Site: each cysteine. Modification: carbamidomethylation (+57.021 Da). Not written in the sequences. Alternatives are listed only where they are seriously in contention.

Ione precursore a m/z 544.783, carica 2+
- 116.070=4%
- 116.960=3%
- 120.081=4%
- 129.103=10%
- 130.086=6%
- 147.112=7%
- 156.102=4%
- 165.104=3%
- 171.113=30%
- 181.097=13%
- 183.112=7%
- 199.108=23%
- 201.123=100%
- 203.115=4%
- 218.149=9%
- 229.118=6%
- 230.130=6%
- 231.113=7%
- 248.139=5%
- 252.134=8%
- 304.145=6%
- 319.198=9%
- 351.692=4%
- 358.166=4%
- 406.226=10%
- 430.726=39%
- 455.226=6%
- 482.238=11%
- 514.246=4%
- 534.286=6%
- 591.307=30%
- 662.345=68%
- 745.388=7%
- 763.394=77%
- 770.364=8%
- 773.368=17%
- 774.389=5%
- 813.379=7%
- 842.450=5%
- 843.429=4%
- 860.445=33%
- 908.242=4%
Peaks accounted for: {"147.11": "y1 +K", "218.15": "y2 +A", "319.20": "y3 +T", "406.23": "y4 +S", "534.29": "y5 +Q", "591.31": "y6 +G", "662.35": "y7 +A", "763.39": "y8 +T", "860.45": "y9 +P", "430.73": "y9^2", "229.12": "b2 +DL", "770.36": "b8", "129.10": "y1-H2O", "130.09": "y1-NH3", "745.39": "y8-H2O", "201.12": "a2", "171.11": "internal-PT-CO", "181.10": "internal-PT-H2O", "199.11": "internal-PT", "455.23": "internal-PTAGQ"}
Putative peptide: DLPTAGQSTAK, 0.99
Molecular formula: C45H77N13O18; Share of listed intensity explained: 80%; Cleavages seen: 9 of 10; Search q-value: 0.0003; Taxon: Vibrio anguillarum; Precursor neutral mass: 1087.551 Da

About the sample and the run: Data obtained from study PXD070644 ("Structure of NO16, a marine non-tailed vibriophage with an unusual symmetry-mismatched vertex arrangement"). Species listed for the study: Vibrio anguillarum and Elsinorevirus NO16. Experimental condition: strain: NO16; material: purified virions; extract: S-Trap trypsin digestion; genome: MH730557. The digest was prepared with trypsin. The instrument was Orbitrap Exploris 240, and the fragmentation method was HCD.